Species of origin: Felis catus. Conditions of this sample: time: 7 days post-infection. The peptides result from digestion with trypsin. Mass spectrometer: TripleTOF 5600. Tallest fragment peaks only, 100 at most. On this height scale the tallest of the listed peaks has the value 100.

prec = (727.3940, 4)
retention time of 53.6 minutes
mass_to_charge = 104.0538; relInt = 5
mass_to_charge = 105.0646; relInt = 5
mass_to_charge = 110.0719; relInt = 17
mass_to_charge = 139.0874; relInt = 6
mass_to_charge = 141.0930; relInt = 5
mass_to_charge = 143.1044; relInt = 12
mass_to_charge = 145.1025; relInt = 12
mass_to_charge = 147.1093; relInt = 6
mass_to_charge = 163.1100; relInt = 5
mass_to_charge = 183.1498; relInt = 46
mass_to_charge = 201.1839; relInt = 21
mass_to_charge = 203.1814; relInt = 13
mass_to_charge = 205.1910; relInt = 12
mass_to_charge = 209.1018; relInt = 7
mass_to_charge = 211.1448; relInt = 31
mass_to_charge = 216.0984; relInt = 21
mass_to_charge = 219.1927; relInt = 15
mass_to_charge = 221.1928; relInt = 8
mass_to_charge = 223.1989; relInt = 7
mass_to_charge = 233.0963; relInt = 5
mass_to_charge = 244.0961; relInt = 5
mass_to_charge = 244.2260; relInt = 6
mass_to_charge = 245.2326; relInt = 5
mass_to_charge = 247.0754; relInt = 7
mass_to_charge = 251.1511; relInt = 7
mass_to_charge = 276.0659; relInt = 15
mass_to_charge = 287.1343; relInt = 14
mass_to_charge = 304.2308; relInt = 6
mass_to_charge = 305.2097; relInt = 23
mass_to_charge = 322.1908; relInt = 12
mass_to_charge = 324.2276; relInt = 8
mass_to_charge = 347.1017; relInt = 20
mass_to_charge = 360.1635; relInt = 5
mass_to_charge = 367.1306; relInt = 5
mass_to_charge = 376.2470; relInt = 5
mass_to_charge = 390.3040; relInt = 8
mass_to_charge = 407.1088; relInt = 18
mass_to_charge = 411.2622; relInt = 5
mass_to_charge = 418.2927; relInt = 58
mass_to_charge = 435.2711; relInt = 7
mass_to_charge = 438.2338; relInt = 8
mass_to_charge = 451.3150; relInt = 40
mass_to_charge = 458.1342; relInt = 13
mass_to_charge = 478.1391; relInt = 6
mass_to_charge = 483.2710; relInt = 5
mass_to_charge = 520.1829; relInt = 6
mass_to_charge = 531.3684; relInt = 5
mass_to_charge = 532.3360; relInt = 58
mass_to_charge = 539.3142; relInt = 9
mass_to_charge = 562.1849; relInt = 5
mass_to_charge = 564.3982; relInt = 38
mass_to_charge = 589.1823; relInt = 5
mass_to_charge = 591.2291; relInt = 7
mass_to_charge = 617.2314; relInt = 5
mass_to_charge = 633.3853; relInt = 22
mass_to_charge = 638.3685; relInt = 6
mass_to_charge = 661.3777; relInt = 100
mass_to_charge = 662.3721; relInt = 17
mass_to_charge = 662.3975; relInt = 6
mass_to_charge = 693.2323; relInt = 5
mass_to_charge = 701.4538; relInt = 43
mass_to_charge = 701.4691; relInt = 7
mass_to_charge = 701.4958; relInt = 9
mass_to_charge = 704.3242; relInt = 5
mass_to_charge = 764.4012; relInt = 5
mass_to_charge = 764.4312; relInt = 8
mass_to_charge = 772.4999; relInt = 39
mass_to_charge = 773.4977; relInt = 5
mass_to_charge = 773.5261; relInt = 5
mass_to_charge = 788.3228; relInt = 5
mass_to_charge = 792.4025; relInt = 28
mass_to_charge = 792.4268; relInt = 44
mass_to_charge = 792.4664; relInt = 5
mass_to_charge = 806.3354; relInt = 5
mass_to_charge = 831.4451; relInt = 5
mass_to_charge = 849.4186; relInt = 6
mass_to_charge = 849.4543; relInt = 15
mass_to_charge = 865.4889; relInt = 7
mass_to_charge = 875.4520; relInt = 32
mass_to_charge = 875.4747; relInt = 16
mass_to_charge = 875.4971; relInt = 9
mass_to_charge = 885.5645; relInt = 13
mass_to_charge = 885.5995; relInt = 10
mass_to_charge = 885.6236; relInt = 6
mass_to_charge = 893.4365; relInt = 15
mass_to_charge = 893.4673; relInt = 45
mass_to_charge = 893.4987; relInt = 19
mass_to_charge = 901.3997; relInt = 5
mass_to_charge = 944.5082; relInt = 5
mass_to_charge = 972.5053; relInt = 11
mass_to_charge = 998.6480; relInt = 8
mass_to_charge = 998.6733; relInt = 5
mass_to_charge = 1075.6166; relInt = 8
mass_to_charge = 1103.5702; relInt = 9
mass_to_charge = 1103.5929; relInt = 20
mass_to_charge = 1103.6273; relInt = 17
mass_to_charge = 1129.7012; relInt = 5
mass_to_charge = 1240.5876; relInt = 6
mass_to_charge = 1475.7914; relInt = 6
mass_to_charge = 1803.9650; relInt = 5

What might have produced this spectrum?
(itraq8)-LNEMTPLISQAC(cam)DMLLAHLK(itraq8) [high]

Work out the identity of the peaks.
451.3150 y1, 564.3982 y2, 701.4538 y3, 772.4999 y4, 885.5645 y5, 998.6733 y6, 1129.7012 y7, 1475.7914 y10, 1803.9650 y13, 792.4025 y18+++, 418.2927 b1, 532.3360 b2, 661.3777 b3, 792.4268 b4, 893.4673 b5, 1103.5929 b7, 875.4520 b5-H2O, 972.5053 b6-H2O, 390.3040 a1, 633.3853 a3, 183.1498 int(PL-CO), 209.1018 int(AH), 211.1448 int(PL), 216.0984 int(SQ), 247.0754 int(DM), 287.1343 int(SQA), 324.2276 int(PLI), 347.1017 int(AC(cam)D), 435.2711 int(LLAH), 478.1391 int(AC(cam)DM), 520.1829 int(C(cam)DML), 539.3142 int(PLISQ), 104.0538 immonium M, 110.0719 immonium H, 305.2097 cleaved tag, 773.4977 y4 isotope

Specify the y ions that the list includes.
y1, y2, y3, y4, y5, y6, y7, y10, y13 and y18.